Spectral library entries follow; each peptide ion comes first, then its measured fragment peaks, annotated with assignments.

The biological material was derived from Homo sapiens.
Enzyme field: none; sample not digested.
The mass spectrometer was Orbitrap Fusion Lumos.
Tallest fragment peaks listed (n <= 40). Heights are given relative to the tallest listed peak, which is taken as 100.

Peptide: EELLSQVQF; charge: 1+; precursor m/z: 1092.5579
200.139	18	?
216.097	57	?
227.175	18	?
228.134	42	?
259.092	77	b2
276.133	26	y2-H2O
277.117	18	?
284.124	17	?
294.144	17	y2
311.171	20	?
315.165	27	?
318.181	17	?
329.181	18	?
339.165	22	?
341.144	80	?
354.165	46	?
372.175	83	b3
383.191	22	?
412.219	24	?
428.212	22	?
439.253	18	?
440.213	72	?
456.168	21	?
467.248	24	b4-H2O
483.253	21	?
485.260	22	b4
499.250	45	?
511.248	100	?
569.255	22	?
571.305	19	?
572.293	16	b5
598.314	17	?
640.885	18	?
753.585	17	?
849.185	20	?
868.244	16	?
936.600	16	?
1048.558	18	?
1096.569	19	?
1099.839	18	?
P(correct): 99%

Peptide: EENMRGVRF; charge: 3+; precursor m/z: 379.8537
120.081	5	immonium F
129.066	4	?
166.086	3	y1
195.076	15	?
213.087	9	?
241.081	10	b2-H2O
305.160	5	y2-NH3
322.187	8	y2
331.208	5	?
333.155	7	?
355.124	9	b3-H2O
385.163	3	?
421.254	4	y3
422.216	8	?
422.713	10	?
423.207	6	?
431.220	9	?
478.276	30	y4
487.308	11	?
575.326	4	?
607.226	3	?
617.351	5	y5-NH3
618.349	23	?
628.332	6	?
634.376	32	y5
644.360	9	?
715.364	17	?
732.391	50	?
743.359	10	?
765.416	54	y6
775.400	22	?
826.396	17	?
862.433	48	y7-NH3
872.401	4	?
879.459	100	y7
890.427	35	?
973.464	36	?
990.491	31	y8-H2O
1008.501	32	y8
1019.470	19	?
P(correct): 99%

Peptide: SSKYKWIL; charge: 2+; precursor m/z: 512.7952
129.102	20	?
132.102	10	y1
147.076	6	a2
159.092	4	immonium W
173.092	9	?
175.071	5	b2
201.087	10	?
245.186	7	y2
259.122	4	?
272.175	6	?
300.171	5	?
389.734	3	?
424.245	3	?
431.263	4	y3
466.229	6	b4
478.245	3	int. YKW
489.791	5	?
563.333	4	?
591.328	4	int. YKWI
594.321	9	b5
597.334	4	?
691.431	8	?
712.360	10	?
719.425	13	?
722.422	14	y5
752.409	9	a6
762.392	10	b6-H2O
780.401	39	b6
806.454	4	?
809.384	5	?
825.446	11	?
850.515	25	y6
865.490	88	a7
875.484	10	b7-H2O
893.487	59	b7
911.442	10	?
937.546	11	y7
980.505	24	?
1006.512	4	?
1024.593	100	?
P(correct): 99%

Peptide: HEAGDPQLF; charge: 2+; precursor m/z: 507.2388
115.087	4	?
120.081	6	immonium F
129.102	3	?
166.086	10	y1
226.118	12	int. PQ
267.108	4	b2
279.170	11	y2
294.181	2	?
303.634	1	?
338.146	1	b3
339.202	1	int. PQL
359.150	1	b7-H2O++
395.166	1	b4
469.204	1	?
492.183	3	b5-H2O
504.282	2	y4
510.194	61	b5
607.246	9	b6
624.273	27	?
707.310	4	a7
717.294	2	b7-H2O
718.285	1	b7-NH3
735.305	100	b7
803.367	2	?
820.394	3	a8
831.363	3	b8-NH3
848.389	12	b8
1012.497	1	?
P(correct): 99%

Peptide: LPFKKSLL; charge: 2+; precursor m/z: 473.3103
120.081	1	immonium F
129.102	3	?
132.102	3	y1
136.076	1	?
173.092	2	?
183.112	1	?
183.149	4	a2
201.087	1	?
203.081	1	?
211.144	3	b2
217.133	2	int. PF-CO
245.128	1	int. PF
360.224	1	?
373.222	1	int. PFK
416.254	2	?
460.312	3	y4
588.349	1	int. PFKKS
588.407	5	y5
604.379	3	?
673.438	1	a6
701.433	14	b6
717.471	1	y6-H2O
735.475	16	y6
786.519	2	a7
814.514	10	b7
832.528	100	y7
902.439	3	?
926.469	2	?
927.599	5	?
945.610	47	p
1087.557	2	?
1218.589	3	?
P(correct): 99%

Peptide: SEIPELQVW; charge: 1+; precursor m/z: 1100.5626
188.070	5	?
199.107	17	?
200.139	6	?
205.097	13	y1
217.081	18	b2
227.102	87	?
228.134	5	?
242.149	22	?
244.129	6	?
304.164	10	y2
312.191	7	?
330.166	10	b3
338.134	7	?
340.185	84	?
341.217	12	?
353.181	6	?
357.212	19	?
414.213	8	y3-H2O
423.222	5	?
425.166	8	?
427.220	5	b4
437.202	5	?
440.247	10	?
450.232	10	?
453.270	5	?
468.244	100	?
522.290	6	?
538.250	11	b5-H2O
539.318	15	?
549.302	5	?
556.259	14	b5
567.312	32	?
581.329	7	?
641.350	7	a6
666.306	8	?
669.343	5	b6
684.318	9	?
765.373	5	?
771.402	10	y6
783.388	5	?
P(correct): 99%